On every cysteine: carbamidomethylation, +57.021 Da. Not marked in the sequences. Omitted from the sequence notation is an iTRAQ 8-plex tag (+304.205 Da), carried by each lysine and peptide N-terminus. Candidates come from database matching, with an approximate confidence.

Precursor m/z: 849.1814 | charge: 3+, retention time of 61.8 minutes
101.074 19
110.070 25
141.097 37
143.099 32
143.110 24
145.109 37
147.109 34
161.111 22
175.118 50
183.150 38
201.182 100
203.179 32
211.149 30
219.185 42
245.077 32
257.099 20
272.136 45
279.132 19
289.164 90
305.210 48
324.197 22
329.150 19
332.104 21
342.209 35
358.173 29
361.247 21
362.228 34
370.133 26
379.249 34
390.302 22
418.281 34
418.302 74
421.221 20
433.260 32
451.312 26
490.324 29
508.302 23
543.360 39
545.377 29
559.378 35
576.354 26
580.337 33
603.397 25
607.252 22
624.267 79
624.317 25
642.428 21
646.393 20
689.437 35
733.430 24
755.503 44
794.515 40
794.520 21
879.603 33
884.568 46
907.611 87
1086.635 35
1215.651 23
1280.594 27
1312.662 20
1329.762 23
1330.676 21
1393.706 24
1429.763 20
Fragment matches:
mz,ion
907.611,b(3)
175.118,y(1)
305.210,cleaved tag
884.568,y(8)
755.503,y(7)
543.360,y(5)
342.209,y(3)-NH3
559.378,b(5)^2+
362.228,b(1)
879.603,a(3)
1215.651,y(11)
642.428,y(6)
794.520,b(2)
1312.662,y(12)-NH3
Proposed peptide: GKLPIVNESDELVAIIAR, probability 99%
Mods: only the fixed ones
Theoretical neutral mass: 2544.5100 Da
Matched intensity: 25%
Backbone bonds with an ion: 10 of 17
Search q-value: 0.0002
Protein: Inosine-5'-monophosphate dehydrogenase 2 (Impdh2, E9PU28)
Residues: 207-224
Protein's organism: Rattus norvegicus

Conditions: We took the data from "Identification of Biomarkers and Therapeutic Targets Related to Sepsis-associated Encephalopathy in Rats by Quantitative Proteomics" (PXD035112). This sample is of Rattus norvegicus origin. Whole brains (3 pooled per tube) lysed in SDS buffer, reduced, alkylated, trypsin digested, iTRAQ 8-plex labelled, high-pH reversed-phase fractionated into 12 fractions, nano-LC C18 with data-dependent acquisition on a TripleTOF 5600. Experimental condition: strain: Sprague-Dawley; material: whole brain tissue; time: 24 h after surgery; mixed groups: cecal ligation and puncture sepsis and sham surgery. Protein cleavage by trypsin. Instrument for these spectra: TripleTOF 5600.